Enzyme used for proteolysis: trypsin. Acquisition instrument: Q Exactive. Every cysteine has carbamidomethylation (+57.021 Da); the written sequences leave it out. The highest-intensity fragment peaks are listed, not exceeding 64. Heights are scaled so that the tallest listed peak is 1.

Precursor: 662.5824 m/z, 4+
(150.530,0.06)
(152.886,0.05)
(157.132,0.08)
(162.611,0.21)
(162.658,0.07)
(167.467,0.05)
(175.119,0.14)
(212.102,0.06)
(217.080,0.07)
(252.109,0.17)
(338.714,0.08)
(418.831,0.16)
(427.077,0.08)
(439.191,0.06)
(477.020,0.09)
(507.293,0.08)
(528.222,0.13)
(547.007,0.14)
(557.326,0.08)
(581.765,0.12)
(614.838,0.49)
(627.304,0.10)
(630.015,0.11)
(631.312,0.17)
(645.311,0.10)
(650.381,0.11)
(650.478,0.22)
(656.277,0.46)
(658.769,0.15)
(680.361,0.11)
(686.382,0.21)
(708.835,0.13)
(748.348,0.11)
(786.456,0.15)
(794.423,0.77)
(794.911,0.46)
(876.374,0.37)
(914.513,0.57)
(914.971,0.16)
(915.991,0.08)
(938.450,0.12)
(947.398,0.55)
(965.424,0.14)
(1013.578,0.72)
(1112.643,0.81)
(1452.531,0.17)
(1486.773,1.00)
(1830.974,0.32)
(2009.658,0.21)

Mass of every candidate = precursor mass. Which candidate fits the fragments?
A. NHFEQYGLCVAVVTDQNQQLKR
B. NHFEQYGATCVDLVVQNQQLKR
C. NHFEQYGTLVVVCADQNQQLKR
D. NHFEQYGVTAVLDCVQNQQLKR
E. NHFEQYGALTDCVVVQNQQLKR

Answer: E

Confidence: 0.99
Matched peaks: y12 = 1486.77, y9 = 1112.64, y13^2+ = 794.42, y8 = 1013.58, y7 = 914.51, b8 = 947.40, b5 = 656.28, b7 = 876.37, y11^2+ = 686.38, b2 = 252.11, y16^2+ = 914.97, y6 = 786.46, y1 = 175.12, b4 = 528.22, y8^2+ = 507.29, int(TD) = 217.08